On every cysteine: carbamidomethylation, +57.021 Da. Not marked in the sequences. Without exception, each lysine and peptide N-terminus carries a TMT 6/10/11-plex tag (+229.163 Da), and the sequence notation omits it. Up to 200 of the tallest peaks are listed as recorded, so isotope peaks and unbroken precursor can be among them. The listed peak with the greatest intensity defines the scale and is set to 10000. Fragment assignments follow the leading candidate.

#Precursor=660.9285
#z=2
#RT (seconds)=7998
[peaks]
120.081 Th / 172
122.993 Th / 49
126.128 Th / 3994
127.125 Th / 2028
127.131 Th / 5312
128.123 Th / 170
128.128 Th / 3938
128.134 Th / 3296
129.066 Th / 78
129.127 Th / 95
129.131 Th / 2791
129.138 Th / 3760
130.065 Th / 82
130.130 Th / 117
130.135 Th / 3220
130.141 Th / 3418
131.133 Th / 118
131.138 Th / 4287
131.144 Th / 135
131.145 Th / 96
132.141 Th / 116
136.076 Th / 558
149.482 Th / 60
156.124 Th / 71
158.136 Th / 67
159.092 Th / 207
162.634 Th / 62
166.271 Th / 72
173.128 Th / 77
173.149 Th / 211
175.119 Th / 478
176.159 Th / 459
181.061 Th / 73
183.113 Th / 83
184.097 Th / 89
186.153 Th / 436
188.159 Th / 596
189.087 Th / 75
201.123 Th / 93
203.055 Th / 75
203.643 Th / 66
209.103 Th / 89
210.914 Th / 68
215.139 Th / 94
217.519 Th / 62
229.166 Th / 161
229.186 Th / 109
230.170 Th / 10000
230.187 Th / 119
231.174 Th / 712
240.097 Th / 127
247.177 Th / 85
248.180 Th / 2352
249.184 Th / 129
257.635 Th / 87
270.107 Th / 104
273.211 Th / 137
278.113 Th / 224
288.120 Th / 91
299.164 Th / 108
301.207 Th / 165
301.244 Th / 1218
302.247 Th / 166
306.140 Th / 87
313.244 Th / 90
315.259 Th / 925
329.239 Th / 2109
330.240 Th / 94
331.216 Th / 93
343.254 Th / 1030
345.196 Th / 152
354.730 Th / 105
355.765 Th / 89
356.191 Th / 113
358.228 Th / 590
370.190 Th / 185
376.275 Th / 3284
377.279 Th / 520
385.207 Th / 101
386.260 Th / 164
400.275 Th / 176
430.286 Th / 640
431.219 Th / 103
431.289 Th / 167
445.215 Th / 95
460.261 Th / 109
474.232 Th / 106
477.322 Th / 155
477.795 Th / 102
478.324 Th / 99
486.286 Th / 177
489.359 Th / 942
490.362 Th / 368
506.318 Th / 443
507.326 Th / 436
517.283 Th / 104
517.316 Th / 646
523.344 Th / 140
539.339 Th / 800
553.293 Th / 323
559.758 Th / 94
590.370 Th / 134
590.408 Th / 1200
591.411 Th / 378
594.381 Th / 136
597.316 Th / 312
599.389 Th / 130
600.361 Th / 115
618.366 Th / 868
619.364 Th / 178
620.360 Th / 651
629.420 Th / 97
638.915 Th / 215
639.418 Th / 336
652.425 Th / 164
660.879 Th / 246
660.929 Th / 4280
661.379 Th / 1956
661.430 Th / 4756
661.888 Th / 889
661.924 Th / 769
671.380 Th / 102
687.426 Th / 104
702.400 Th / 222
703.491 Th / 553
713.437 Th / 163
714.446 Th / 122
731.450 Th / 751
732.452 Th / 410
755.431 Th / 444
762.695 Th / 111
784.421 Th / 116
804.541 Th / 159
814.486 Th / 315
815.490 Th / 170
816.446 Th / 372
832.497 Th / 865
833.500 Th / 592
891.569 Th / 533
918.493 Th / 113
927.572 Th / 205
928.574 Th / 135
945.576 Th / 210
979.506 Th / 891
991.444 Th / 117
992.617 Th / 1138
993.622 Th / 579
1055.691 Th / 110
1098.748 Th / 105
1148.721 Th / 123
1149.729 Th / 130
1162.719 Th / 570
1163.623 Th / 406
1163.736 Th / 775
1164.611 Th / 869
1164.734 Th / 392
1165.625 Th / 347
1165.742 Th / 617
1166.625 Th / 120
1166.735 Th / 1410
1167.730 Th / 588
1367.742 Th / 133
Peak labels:
ion	m/z
y1 +K	376.275
y2 +I	489.359
y3 +T	590.408
y4 +L	703.491
y5 +T	804.541
y6 +S	891.569
y7 +T	992.617
b1 +V	329.239
b2 +T	430.286
b3 +S	517.316
b4 +T	618.366
b5 +L	731.450
b6 +T	832.497
b7 +I	945.576
b4-H2O	600.361
b5-H2O	713.437
b6-H2O	814.486
b7-H2O	927.572
a1	301.244
a4	590.370
prec^2+	660.929
intact tag	230.170
reporter	126.128
reporter	127.125
reporter	127.131
reporter	128.123
reporter	128.128
reporter	128.134
reporter	129.127
reporter	129.131
reporter	129.138
reporter	130.130
reporter	130.135
reporter	130.141
reporter	131.133
reporter	131.138
reporter	131.144
reporter	131.145
reporter M+1	132.141
intact tag M+1	231.174
a1 M+1	302.247
b1 M+1	330.240
y1 M+1	377.279
b2 M+1	431.289
y2 M+1	490.362
y3 M+1	591.411
b4 M+1	619.364
prec^2+ M+1	661.430
b5-H2O M+1	714.446
b5 M+1	732.452
b6-H2O M+1	815.490
b6 M+1	833.500
b7-H2O M+1	928.574
y7 M+1	993.622
Plausible peptides:
1. VTSTLTIK (0.99)
PTMs: only the fixed ones | Formula: C54[13C]8H111N11[15N]2O17 | Monoisotopic mass: 1319.8430 Da | Error: -0.4 ppm | Share of listed intensity explained: 71% | Bonds covered: 7 of 7 | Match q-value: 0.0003 | Order not fixed by the main ion series: none

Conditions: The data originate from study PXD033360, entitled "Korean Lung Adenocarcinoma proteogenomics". The sample is from Homo sapiens. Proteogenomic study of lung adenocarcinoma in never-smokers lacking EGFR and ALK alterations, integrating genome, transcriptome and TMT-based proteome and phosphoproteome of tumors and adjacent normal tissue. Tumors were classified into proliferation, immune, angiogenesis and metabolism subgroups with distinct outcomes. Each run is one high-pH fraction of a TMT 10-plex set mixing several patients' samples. Sample details: material: lung tissue; clinical group: never-smoker lung adenocarcinoma without EGFR or ALK alteration; extract: tryptic peptides, high-pH reversed-phase fraction, global proteome; fraction: 23. The peptides result from digestion with trypsin. The instrument in this experiment was Q Exactive; ions were fragmented by HCD.